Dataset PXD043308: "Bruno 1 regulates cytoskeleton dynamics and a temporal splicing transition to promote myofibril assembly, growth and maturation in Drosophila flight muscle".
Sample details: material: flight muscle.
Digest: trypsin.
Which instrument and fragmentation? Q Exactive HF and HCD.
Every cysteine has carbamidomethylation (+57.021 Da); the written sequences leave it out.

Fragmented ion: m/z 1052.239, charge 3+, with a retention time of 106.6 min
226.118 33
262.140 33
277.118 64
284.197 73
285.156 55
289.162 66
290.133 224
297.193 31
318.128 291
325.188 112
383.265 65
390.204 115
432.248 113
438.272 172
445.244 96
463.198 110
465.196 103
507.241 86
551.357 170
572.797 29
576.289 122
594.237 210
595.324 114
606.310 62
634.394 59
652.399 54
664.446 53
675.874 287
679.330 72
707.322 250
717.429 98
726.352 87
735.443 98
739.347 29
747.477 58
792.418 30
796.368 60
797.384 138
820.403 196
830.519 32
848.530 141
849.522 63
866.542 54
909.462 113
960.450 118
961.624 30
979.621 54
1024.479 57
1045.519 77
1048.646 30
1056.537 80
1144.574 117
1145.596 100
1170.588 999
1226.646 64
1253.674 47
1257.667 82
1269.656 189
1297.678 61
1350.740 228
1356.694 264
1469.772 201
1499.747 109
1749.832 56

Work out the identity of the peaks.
[(262.140, "y2"), (432.248, "y4"), (726.352, "y6"), (797.384, "y7"), (960.450, "y8"), (1170.588, "y10"), (1269.656, "y11"), (1356.694, "y12"), (1469.772, "y13"), (318.128, "b2"), (465.196, "b3"), (594.237, "b4"), (707.322, "b5"), (820.403, "b6"), (1045.519, "b9"), (1257.667, "b11"), (290.133, "a2"), (679.330, "a5"), (226.118, "int PGA"), (277.118, "int FE"), (284.197, "int AVI"), (325.188, "int PGAV"), (390.204, "int FEI"), (438.272, "int PGAVI"), (445.244, "int PIYA"), (463.198, "int WFE"), (551.357, "int PGAVII"), (576.289, "int PIYAM"), (739.347, "int PIYAMY")]

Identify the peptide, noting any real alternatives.
  MWFEILPGAVIITTLLSVPIYAMYGLDK (confident)
Probably co-isolated: AVNASYSDAGLFGFVVSADSK, charge 2, m/z 1053.01; its peaks: b3 285.156, y5 507.241, y6 606.310, y10 1056.537, y12 1226.646, y13 1297.678, y15 1499.747, y17 1749.832